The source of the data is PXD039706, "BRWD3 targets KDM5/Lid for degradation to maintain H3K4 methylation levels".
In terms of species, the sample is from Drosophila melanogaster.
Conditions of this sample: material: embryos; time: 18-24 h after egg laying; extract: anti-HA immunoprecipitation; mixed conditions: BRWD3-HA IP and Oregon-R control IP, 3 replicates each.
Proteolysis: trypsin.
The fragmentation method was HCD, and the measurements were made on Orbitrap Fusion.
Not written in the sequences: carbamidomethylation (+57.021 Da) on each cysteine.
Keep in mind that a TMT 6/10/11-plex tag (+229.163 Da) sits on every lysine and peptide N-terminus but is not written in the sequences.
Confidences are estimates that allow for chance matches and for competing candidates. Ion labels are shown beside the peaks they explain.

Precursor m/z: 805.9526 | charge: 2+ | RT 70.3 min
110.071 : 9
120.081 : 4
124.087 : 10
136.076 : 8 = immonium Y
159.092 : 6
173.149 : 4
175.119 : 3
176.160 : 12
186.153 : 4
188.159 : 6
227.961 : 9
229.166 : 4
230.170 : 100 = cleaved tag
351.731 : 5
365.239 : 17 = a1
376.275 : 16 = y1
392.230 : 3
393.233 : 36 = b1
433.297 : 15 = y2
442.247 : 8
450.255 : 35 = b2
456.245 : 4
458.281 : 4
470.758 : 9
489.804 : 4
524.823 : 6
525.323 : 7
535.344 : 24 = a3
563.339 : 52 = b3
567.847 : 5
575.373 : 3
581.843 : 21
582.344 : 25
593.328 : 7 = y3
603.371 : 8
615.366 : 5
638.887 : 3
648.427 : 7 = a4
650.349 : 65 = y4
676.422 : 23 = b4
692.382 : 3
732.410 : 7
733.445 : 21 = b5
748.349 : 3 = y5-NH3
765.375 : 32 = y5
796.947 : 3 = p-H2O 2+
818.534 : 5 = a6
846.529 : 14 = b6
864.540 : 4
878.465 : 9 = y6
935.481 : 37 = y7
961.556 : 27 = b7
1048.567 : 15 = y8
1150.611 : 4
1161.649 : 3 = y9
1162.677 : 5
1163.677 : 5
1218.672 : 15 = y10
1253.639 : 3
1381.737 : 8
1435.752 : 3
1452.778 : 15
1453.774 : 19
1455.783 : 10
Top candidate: YGLIGLN[Deamidated]GCGK
Probability: 99%
Formula: C66[13C]8H121N15[15N]2O20S
Calculated mass: 1609.8904 Da
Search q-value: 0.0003
Precursor neutral mass: 1609.891 Da
Order not fixed by the main ion series: none